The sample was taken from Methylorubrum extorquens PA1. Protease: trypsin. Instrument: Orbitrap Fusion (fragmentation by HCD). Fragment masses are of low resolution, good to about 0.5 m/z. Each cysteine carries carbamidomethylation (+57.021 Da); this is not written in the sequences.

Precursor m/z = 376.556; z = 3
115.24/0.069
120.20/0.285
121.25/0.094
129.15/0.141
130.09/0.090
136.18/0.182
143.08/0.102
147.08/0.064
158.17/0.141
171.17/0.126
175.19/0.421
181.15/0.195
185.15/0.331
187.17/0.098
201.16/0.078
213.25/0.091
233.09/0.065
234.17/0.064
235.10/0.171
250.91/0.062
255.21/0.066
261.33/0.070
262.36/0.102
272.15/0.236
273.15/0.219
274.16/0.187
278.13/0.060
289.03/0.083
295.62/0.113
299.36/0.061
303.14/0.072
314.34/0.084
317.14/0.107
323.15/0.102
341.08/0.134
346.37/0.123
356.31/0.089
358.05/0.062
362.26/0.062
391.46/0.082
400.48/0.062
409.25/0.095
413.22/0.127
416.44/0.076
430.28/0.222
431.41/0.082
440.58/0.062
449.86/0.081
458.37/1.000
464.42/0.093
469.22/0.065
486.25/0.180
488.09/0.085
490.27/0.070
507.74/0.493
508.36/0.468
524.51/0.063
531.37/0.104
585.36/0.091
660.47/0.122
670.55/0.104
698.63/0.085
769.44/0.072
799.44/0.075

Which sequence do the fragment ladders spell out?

At charge 3+, a precursor m/z of 376.556 gives a neutral mass of 1126.646 Da.

y series from the C-terminal end, starting value H2O + H+ (19.018):
y1 175.19: +156.17 = R
y3 317.14: +141.95 = maybe A + A
y4 430.28: +113.14 = L/I
y6 660.47: +230.19 = possibly D + D, or E + T, or M + V
What is left from the last y ion to MH+: 467.18 = unidentified residues

These steps get as far as (467.18 Da)(230.19 Da)L(141.95 Da)R, leaving the gaps open. I and L are not distinguished.

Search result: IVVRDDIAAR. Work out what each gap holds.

Gap 467.18 -> IVVR (467.322)
Gap 230.19 -> DD (230.054)
Gap 141.95 -> AA (142.074)
Total: 1126.646 Da calculated, 1126.646 Da from the precursor.

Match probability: 0.99
Interpreted peaks:
  175.19 y1
  317.14 y3
  430.28 y4
  660.47 y6
  458.37 y8++
  507.74 y9++
  213.25 b2
  158.17 y1-NH3
  799.44 y7-NH3
  185.15 a2
  431.41 y4 iso1